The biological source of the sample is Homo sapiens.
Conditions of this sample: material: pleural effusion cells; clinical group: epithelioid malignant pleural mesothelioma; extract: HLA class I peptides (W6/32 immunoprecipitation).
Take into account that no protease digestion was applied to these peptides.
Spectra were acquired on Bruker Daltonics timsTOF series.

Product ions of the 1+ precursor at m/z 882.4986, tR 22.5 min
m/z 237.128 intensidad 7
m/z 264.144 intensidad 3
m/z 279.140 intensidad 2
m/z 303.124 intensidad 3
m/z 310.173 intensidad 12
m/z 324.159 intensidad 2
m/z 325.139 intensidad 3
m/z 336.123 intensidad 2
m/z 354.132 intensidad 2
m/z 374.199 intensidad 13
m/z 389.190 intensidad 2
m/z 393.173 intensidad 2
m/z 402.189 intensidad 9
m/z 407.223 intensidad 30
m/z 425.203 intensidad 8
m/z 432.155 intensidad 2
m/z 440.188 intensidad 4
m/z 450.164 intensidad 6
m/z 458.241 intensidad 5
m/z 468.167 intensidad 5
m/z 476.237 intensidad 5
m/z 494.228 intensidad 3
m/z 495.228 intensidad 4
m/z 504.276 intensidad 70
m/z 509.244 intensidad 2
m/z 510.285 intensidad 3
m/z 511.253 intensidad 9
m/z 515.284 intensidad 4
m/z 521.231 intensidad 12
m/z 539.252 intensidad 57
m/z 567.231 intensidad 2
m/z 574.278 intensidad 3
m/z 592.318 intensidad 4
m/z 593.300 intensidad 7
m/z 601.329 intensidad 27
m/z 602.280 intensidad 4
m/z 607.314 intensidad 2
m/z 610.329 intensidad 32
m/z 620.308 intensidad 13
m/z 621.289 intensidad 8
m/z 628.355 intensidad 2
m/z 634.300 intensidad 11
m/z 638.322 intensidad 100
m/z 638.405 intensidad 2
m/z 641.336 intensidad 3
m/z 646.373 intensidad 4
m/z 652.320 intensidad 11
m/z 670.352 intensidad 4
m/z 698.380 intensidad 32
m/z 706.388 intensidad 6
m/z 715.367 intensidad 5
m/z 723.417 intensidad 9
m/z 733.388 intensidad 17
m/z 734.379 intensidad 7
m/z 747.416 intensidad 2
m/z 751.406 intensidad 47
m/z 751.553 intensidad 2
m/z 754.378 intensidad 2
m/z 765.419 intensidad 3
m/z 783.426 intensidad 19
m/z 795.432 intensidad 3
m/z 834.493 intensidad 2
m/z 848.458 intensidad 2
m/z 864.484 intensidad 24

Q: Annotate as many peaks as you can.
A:
- b2, 237.13
- int STN, 303.12
- b3, 324.16
- int STNV, 402.19
- b4, 425.20
- int HSTN, 440.19
- a5, 511.25
- b5-18, 521.23
- b5, 539.25
- a6, 610.33
- b6-18, 620.31
- b6-17, 621.29
- y6-18, 628.36
- b6, 638.32
- y6, 646.37
- a7, 723.42
- b7-18, 733.39
- b7-17, 734.38
- b7, 751.41
- y7-18, 765.42
- y7, 783.43
- precursor-18, 864.48

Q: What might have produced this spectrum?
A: {"VHSTNVLL": 0.99}

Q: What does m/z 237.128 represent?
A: m/z 237.128 is identified as b2, representing the first 2 residues (VH), charge 1+.

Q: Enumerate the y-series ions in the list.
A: y6 and y7.

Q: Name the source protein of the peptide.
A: Transcription regulator protein BACH1 (BACH1, O14867), residues 15 to 22.

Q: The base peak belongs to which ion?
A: The ion b6 accounts for m/z 638.322: the first 6 residues (VHSTNV), charge 1+.